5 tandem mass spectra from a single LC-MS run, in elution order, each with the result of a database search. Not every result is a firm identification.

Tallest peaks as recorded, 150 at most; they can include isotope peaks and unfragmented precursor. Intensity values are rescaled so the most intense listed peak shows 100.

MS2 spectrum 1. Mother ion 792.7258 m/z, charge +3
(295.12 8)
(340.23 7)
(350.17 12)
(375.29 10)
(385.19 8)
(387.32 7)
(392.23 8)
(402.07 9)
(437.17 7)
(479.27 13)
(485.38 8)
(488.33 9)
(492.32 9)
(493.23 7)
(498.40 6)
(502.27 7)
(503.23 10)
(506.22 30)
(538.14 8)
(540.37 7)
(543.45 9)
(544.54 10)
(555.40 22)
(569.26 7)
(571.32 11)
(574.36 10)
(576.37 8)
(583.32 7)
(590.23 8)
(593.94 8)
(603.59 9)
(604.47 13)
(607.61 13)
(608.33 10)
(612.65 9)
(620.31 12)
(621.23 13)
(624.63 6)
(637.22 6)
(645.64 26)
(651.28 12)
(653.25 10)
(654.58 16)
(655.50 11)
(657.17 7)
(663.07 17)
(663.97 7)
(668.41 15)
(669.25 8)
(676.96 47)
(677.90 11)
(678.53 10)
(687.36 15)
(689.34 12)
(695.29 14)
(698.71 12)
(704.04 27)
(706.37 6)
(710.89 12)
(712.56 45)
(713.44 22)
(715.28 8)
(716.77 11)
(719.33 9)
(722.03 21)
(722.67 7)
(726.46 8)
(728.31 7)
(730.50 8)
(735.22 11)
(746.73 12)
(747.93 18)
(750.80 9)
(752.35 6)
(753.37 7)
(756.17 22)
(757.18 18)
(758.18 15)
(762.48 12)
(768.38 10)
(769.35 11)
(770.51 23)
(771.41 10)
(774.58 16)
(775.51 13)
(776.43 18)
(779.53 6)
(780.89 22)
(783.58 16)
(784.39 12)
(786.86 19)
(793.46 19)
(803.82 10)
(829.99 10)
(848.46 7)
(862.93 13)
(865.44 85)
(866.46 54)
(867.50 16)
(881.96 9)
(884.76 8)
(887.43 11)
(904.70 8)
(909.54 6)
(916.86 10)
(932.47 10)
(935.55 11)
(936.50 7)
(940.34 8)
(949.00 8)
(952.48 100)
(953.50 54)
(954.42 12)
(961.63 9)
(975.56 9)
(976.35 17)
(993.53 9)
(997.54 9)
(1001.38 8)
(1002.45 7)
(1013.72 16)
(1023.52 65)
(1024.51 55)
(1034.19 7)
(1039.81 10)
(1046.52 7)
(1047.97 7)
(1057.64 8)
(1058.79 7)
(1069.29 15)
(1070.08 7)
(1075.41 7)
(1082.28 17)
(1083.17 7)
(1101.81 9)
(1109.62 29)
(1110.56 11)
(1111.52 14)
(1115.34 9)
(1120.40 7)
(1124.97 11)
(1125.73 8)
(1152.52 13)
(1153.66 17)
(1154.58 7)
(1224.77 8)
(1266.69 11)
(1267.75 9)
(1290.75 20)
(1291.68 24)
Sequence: VLHEKYPELNEASPFDMIDK at M+1
ID confidence: good
Peak labels:
y3: 375.29
y4: 506.22
y5: 621.23
y6: 768.38
y7: 865.44
y8: 952.48
y9: 1023.52
y10: 1152.52
y11: 1266.69
y16^2: 949.00
y17^2: 1013.72
y18^2: 1082.28
b3: 350.17
b4: 479.27
b6: 770.51
b9: 1109.62
b9^2: 555.40
b10^2: 612.65
b11^2: 676.96
b12^2: 712.56
b13^2: 756.17
b16^2: 935.55
b18^2: 1057.64
b19^2: 1115.34
y7-NH3: 848.46
b6 iso1: 771.41
y7 iso1: 866.46
y8 iso1: 953.50
b9 iso1: 1110.56
y11 iso1: 1267.75

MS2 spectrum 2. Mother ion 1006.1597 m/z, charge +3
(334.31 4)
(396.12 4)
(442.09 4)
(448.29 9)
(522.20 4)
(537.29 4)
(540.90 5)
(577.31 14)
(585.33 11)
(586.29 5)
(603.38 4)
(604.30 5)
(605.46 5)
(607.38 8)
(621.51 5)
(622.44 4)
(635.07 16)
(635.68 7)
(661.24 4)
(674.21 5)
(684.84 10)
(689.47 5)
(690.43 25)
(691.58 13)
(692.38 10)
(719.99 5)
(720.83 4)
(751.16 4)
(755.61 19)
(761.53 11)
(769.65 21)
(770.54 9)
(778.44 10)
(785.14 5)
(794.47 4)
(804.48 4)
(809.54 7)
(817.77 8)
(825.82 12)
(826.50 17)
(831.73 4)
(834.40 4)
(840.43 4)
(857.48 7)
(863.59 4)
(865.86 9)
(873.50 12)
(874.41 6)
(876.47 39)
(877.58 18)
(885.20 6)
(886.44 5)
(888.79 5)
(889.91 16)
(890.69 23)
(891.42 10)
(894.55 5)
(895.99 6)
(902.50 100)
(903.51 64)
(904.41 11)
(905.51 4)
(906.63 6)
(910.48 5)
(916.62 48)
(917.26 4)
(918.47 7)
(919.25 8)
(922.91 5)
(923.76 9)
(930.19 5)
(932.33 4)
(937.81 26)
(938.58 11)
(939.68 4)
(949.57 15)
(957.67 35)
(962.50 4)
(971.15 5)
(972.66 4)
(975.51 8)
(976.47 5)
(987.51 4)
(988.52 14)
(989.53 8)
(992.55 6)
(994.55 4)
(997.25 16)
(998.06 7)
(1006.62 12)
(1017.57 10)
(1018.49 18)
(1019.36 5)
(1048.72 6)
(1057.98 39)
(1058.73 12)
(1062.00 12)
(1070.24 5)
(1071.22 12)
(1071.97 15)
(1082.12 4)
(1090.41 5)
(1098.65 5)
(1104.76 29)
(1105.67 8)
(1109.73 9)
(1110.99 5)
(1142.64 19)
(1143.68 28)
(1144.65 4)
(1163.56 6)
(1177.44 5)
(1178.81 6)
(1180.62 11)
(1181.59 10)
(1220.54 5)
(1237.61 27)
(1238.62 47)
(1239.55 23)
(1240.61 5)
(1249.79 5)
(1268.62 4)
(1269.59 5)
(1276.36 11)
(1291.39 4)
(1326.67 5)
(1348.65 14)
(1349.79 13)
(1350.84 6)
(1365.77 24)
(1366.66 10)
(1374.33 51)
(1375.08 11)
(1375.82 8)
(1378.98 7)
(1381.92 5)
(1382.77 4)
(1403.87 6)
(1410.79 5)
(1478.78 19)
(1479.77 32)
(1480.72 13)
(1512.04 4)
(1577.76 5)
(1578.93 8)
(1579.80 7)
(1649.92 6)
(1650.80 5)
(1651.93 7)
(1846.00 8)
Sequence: GLVPVHSADEHPQ[Deamidated]AVIQGYDPDIEWSR
ID confidence: fair
Next best: GLVPVHSADEHPQAVIQGYDPDIEWSR at M+1 (speculative)
A deamidated peptide is hard to tell from a heavier isotope of the unmodified one.
Peak labels for the leading candidate:
y3: 448.29
y4: 577.31
y7: 902.50
y8: 1017.57
y9: 1180.62
y10: 1237.61
y12: 1478.78
y13: 1577.76
y18^2: 1071.22
y24^2: 1374.33
y24^3: 916.62
y25^3: 949.57
y26^2: 1479.77
b6: 603.38
b8: 761.53
b9: 876.47
b11: 1142.64
b13^2: 684.84
b16: 1651.93
b16^2: 826.50
b17^2: 890.69
b20^2: 1057.98
y11-NH3: 1348.65
b6-H2O: 585.33
y5 or b7: 690.43
y22^2 or b24-H2O^2: 1276.36
y11 or y24-NH3^2: 1365.77
b6-H2O iso1: 586.29
b9 iso1: 877.58
y7 iso1: 903.51
y9 iso1: 1181.59
y11-NH3 iso1: 1349.79

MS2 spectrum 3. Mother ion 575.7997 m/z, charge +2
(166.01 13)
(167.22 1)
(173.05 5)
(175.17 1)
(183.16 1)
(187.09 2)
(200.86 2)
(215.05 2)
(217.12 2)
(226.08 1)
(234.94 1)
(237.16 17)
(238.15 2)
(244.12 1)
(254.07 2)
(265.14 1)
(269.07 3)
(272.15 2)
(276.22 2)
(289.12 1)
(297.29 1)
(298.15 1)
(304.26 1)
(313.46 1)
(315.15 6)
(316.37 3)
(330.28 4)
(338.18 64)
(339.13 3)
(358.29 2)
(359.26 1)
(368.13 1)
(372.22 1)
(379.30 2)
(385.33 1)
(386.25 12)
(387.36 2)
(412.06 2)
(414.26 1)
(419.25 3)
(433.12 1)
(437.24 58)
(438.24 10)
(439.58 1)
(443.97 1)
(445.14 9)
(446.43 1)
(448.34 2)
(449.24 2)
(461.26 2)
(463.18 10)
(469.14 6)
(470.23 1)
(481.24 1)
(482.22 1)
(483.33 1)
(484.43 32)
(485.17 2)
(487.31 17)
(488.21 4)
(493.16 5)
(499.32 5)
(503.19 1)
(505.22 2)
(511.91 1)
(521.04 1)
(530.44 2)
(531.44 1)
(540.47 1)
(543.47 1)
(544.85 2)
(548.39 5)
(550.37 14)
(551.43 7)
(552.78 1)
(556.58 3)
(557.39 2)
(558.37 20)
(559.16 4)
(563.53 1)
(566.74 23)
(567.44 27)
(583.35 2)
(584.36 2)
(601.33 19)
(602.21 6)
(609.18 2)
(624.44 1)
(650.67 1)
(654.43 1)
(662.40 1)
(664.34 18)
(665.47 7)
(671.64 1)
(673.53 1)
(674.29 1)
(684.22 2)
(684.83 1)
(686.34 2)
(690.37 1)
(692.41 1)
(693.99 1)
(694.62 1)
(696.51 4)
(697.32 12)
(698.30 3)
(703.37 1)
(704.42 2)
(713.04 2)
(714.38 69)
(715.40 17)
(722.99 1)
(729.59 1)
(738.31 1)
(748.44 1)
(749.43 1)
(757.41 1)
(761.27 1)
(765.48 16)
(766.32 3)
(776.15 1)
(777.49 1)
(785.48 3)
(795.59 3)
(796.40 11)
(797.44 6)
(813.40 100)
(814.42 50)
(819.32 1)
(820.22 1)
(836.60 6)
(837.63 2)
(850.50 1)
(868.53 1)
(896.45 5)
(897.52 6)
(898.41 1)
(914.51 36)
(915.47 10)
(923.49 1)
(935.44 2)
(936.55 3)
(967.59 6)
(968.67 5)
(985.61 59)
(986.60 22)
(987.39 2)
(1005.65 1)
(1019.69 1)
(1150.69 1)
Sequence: AGWATNIVTAF
ID confidence: firm
Peak labels:
y1: 166.01
y2: 237.16
y3: 338.18
y4: 437.24
y5: 550.37
y6: 664.34
y7: 765.48
y8: 836.60
b3: 315.15
b4: 386.25
b5: 487.31
b6: 601.33
b7: 714.38
b8: 813.40
b9: 914.51
b10: 985.61
y4-H2O: 419.25
b6-NH3: 584.36
b7-H2O: 696.51
b7-NH3: 697.32
b8-H2O: 795.59
b8-NH3: 796.40
b9-H2O: 896.45
b9-NH3: 897.52
b10-H2O: 967.59
a4: 358.29
a8: 785.48
p-H2O^2: 566.74
b4 iso1: 387.36
y4 iso1: 438.24
b5 iso1: 488.21
y5 iso1: 551.43
b6 iso1: 602.21
y6 iso1: 665.47
b7-NH3 iso1: 698.30
b7 iso1: 715.40
y7 iso1: 766.32
b8-NH3 iso1: 797.44
b8 iso1: 814.42
y8 iso1: 837.63
b9-NH3 iso1: 898.41
b9 iso1: 915.47
b10 iso1: 986.60

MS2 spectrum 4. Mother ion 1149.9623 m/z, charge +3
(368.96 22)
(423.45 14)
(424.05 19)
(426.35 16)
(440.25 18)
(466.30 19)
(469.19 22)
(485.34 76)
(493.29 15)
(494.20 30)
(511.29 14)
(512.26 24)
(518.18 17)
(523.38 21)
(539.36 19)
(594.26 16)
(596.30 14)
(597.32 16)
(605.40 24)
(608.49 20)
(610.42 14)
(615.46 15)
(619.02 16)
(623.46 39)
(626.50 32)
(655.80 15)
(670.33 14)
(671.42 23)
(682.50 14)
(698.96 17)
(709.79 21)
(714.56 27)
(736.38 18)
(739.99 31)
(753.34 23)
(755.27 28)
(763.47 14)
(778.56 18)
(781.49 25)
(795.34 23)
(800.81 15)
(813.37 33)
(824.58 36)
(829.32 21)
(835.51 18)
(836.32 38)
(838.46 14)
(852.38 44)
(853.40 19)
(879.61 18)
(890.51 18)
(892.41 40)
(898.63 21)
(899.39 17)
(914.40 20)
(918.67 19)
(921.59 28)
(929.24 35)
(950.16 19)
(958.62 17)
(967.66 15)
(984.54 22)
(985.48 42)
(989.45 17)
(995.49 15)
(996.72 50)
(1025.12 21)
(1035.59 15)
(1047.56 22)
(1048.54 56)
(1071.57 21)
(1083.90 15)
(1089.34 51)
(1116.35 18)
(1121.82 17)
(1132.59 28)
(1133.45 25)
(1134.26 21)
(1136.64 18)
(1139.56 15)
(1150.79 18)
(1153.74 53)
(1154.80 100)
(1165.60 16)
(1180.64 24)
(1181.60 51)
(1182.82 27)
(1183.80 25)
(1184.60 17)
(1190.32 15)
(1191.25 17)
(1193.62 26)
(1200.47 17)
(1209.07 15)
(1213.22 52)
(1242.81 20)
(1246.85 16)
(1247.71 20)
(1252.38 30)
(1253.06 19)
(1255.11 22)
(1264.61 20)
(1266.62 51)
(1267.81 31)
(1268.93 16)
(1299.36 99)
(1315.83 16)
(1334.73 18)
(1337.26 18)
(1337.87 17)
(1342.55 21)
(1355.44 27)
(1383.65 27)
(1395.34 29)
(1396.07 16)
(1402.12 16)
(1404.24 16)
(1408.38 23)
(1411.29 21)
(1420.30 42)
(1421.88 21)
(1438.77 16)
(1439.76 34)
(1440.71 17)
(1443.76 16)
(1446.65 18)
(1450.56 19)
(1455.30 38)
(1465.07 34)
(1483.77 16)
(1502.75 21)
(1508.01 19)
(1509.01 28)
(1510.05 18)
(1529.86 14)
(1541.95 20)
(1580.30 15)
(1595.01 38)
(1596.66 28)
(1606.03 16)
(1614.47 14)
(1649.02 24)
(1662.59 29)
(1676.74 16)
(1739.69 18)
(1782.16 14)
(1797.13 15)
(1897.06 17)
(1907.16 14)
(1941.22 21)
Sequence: VPDNLAELSELTSSPDASIIKLPN[Deamidated]ISASVPQLK
ID confidence: fair
Peak labels:
y4: 485.34
y6: 671.42
y8: 829.32
y11: 1154.80
y14: 1509.01
y17^2: 890.51
y19^2: 996.72
y21^2: 1083.90
y24^2: 1255.11
y26^2: 1355.44
y28^2: 1455.30
b4: 426.35
b5: 539.36
b6: 610.42
b8: 852.38
b11: 1181.60
b17: 1739.69
b31^2: 1595.01
y11-H2O: 1136.64
b12-H2O: 1264.61
b14-H2O: 1438.77
b8 iso1: 853.40
y14 iso1: 1510.05

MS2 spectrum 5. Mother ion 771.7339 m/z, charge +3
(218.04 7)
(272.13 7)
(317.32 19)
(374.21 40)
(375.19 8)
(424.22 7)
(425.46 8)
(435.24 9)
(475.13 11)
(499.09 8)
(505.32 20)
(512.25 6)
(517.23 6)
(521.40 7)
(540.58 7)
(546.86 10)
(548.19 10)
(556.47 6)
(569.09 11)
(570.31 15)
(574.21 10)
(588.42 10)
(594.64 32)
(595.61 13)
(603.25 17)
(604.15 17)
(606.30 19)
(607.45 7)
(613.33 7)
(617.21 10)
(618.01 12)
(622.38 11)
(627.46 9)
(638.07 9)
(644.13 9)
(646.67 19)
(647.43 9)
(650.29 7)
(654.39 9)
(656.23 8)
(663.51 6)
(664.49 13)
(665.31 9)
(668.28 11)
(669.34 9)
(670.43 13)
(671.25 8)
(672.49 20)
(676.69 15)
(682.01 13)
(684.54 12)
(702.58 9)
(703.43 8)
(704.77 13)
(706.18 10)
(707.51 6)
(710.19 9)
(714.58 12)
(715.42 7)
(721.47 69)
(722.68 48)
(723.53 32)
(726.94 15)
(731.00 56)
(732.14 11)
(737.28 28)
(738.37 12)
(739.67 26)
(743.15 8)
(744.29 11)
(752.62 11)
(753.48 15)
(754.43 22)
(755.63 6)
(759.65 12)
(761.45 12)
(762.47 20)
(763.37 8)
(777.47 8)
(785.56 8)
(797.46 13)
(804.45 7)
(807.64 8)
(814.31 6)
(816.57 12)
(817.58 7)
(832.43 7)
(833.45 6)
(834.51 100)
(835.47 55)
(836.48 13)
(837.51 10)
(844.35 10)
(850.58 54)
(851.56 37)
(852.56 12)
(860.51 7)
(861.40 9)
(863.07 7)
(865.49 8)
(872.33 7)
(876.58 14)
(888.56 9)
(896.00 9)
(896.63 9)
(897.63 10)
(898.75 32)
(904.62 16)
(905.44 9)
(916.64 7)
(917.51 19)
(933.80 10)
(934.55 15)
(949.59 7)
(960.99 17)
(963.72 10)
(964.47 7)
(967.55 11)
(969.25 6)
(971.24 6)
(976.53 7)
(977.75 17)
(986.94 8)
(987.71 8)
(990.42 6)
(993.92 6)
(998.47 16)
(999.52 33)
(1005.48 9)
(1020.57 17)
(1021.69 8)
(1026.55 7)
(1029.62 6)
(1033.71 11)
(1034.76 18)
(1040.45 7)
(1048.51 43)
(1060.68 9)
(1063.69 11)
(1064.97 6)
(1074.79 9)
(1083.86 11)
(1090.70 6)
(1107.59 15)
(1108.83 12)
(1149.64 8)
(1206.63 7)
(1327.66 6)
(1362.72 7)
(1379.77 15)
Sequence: VFLGM[Oxidation]NVVDTLSSVLDTMGVAK at M+1
ID confidence: firm
Peak labels:
y3: 317.32
y4: 374.21
y5: 505.32
y6: 606.30
y7: 721.47
y8: 834.51
y10: 1020.57
y11: 1107.59
y20^2: 1033.71
b7: 777.47
b8: 876.58
b13: 1379.77
b17^2: 904.62
b19^2: 998.47
b20^2: 1048.51
b21^2: 1083.86
b11-H2O^2: 594.64
b14-H2O^2: 731.00
y4 iso1: 375.19
y6 iso1: 607.45
y8 iso1: 835.47
y10 iso1: 1021.69

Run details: The sample was taken from Cutibacterium granulosum DSM 20700. The protease used was trypsin. MS2 spectra: CID, acquired on Orbitrap Fusion Lumos. Fragments were measured at unit resolution, so match them within 0.5 m/z.